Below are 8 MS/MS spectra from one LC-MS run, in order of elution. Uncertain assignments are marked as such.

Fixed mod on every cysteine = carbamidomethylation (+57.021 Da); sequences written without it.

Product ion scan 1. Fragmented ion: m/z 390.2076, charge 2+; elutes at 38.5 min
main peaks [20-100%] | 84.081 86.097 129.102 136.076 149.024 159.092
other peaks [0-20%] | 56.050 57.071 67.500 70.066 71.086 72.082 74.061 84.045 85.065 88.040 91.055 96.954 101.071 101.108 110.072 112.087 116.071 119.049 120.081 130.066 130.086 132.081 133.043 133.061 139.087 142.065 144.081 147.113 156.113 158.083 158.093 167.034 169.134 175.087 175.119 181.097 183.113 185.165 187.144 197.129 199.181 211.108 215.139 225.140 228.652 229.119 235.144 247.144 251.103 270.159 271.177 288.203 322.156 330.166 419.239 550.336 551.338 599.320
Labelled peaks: none made
Possible identities: unassigned

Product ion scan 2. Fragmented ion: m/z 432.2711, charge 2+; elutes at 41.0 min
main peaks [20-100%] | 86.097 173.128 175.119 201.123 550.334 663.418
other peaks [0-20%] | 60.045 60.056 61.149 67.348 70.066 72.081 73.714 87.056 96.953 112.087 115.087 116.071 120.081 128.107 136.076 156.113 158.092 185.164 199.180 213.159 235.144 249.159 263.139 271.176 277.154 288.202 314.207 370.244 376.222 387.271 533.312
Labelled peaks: none made
Possible identities: unidentified

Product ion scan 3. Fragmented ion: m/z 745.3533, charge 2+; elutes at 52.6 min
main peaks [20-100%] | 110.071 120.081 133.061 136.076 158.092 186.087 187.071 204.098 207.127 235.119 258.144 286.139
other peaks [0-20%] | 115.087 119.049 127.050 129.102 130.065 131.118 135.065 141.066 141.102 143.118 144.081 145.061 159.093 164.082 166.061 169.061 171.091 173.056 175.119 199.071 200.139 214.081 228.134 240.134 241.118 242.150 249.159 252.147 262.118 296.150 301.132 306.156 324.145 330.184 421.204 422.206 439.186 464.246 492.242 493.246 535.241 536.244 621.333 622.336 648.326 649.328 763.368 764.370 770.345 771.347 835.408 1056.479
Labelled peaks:
422.206 → y4
770.345 → y7
242.150 → b2
129.102 → y1-H2O
136.076 → Y immonium
Possible identities:
- LQDSIYNAYAM[+15.9949]GK	0.30

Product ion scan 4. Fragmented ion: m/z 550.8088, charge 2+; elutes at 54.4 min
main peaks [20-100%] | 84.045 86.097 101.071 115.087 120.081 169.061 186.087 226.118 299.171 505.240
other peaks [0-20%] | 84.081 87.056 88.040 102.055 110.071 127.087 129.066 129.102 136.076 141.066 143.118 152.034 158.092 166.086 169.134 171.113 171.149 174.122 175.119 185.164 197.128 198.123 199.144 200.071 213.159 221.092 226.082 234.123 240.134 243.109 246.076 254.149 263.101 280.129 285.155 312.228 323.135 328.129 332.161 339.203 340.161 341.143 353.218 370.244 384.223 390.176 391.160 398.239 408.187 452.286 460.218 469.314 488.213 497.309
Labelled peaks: none made
Possible identities: no confident match

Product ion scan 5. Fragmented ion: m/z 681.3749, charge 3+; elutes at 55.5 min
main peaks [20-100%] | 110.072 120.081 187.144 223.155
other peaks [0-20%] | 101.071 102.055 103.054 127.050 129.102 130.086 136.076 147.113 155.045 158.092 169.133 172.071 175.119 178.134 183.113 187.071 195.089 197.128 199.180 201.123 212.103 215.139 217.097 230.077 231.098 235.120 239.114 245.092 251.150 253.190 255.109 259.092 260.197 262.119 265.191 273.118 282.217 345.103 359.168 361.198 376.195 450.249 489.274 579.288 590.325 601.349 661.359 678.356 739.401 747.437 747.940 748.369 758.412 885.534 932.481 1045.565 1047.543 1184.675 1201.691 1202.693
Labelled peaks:
147.113 → y1
260.197 → y2
187.144 → y3++
265.191 → y4++
259.092 → b2
129.102 → y1-H2O
130.086 → y1-NH3
748.369 → b13-H2O++
102.055 → a1
231.098 → a2
Possible identities:
- EETEVLEVRIDEARLLK	0.40
- LIDQALSQGGIREACAVLK	0.10
More than one peptide fits the precursor and some of the fragments.

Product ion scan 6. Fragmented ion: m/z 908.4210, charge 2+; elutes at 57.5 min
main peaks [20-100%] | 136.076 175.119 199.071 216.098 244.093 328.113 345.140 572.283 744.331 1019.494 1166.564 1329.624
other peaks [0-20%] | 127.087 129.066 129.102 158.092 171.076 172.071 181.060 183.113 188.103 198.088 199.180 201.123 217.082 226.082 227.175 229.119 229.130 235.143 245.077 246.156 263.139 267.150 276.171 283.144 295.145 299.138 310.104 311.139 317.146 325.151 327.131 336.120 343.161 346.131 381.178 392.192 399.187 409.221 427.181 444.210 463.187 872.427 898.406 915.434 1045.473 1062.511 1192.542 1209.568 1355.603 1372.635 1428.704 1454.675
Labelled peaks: none made
Possible identities: unidentified

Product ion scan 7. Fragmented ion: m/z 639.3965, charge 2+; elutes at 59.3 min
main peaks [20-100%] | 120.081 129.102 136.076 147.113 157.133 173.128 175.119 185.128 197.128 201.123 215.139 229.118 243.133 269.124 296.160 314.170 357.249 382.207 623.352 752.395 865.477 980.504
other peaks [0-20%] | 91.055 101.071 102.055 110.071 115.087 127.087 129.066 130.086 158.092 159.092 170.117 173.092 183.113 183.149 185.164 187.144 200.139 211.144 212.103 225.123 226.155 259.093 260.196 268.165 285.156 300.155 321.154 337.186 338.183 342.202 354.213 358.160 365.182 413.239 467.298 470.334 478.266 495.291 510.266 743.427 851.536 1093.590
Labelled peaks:
147.113 → y1
260.196 → y2
357.249 → y3
470.334 → y4
851.536 → y8
243.133 → b2
314.170 → b3
129.102 → y1-H2O
130.086 → y1-NH3
225.123 → b2-H2O
296.160 → b3-H2O
102.055 → a1
215.139 → a2
269.124 → internal PNG
285.156 → internal NGL
382.207 → internal LPNG
495.291 → internal PNGLL
Possible identities:
- EIALPNGLLPLK	0.95
Chemical formula: C60H104N14O16; Share of listed intensity explained: 38%; Bonds covered: 7 of 11
Probably mixed in: LALDIEIATYR, charge 2, m/z 639.36; its peaks: y1 175.119, b2 185.128, y2 338.183, b4 413.239, y4 510.266, y5 623.352, y6 752.395, y7 865.477, y8 980.504, y9 1093.590

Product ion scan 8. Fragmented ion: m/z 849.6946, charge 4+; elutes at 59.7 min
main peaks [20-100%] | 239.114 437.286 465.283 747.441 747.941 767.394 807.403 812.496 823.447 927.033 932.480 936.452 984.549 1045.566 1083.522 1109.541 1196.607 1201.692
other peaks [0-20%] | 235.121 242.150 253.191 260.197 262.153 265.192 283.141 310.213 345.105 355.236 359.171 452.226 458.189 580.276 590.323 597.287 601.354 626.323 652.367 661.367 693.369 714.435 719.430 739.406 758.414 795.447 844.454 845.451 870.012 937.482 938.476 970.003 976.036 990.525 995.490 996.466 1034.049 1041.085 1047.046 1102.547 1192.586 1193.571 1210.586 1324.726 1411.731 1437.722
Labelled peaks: none made
Possible identities: no confident match

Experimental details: Protein digestion was performed with trypsin. Precursors were fragmented using HCD.